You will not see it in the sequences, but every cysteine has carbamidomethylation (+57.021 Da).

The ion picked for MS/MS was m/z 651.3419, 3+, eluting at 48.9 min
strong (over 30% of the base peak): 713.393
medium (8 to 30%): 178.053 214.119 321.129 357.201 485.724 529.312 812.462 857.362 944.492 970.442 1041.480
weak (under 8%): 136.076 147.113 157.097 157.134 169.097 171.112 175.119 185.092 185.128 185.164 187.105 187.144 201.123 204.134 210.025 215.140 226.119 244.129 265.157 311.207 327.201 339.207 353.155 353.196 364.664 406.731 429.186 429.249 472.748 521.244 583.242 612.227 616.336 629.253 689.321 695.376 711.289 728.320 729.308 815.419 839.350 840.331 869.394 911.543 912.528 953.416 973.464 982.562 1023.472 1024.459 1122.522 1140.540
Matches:
* QAGEQDVELAVVPSPAVSR (confidence 0.99)
Monoisotopic mass: 1951.0011 Da; Error: +1.4 ppm; Explained intensity: 67%; Organism: Amycolatopsis mediterranei; Order not fixed by the main ion series: Q1-D6, P15-S18
Peak annotations:
157.097 → internal PS-28
157.134 → internal LA-28
169.097 → internal PA
171.112 → internal AV
175.119 → y1
185.092 → internal PS
185.128 → internal LA
265.157 → y5^2
357.201 → y7^2
406.731 → y8^2
529.312 → y5
612.227 → b6-17
616.336 → y6
629.253 → b6
695.376 → y7-18
711.289 → b7-17
713.393 → y7
728.320 → b7
812.462 → y8
839.350 → b8-18
840.331 → b8-17
857.362 → b8
911.543 → y9
953.416 → b9-17
970.442 → b9
982.562 → y10
1023.472 → b10-18
1024.459 → b10-17
1041.480 → b10
1122.522 → b11-18
1140.540 → b11

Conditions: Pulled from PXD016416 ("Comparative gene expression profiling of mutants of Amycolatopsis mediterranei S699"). Derived from Amycolatopsis mediterranei S699. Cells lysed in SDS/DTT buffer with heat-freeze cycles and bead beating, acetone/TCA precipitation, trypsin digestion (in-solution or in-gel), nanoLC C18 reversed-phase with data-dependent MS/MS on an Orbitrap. Sample conditions: material: cells. The digestion used trypsin. Instrument = Q Exactive.